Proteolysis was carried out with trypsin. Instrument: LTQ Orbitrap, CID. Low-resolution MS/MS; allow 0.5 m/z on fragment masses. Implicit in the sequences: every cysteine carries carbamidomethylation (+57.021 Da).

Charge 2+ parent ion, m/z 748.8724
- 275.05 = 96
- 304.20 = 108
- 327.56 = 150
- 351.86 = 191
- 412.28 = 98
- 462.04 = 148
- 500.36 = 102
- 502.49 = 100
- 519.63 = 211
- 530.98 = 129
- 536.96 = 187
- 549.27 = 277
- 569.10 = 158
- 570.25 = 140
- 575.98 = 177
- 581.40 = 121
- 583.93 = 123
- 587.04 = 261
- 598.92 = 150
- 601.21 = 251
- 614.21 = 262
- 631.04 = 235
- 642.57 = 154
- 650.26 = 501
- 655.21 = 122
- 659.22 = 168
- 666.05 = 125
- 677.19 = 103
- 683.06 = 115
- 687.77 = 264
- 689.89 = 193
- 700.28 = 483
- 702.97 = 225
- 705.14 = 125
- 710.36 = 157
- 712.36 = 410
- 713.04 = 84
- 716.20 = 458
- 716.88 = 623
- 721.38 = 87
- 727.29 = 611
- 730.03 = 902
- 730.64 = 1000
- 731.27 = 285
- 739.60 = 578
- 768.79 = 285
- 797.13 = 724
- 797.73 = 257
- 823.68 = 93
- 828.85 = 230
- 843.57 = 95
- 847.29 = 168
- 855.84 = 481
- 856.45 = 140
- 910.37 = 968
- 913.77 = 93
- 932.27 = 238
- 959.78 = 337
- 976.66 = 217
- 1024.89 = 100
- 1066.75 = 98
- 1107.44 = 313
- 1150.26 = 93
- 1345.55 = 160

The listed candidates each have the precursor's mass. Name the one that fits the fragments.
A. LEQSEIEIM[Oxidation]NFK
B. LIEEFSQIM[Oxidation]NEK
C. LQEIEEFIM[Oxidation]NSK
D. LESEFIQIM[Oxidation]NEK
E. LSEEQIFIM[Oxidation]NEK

Answer: E
The b and y ions that match come to 4 for A, 4 for B, 0 for C, 6 for D and 10 for E.

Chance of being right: 0.99
Fragment ions:
m/z 569.10: b5-H2O
m/z 587.04: b5
m/z 650.26: y5
m/z 700.28: b6
m/z 739.60: p-H2O^2
m/z 797.13: y6
m/z 847.29: b7
m/z 910.37: y7
m/z 1107.44: b9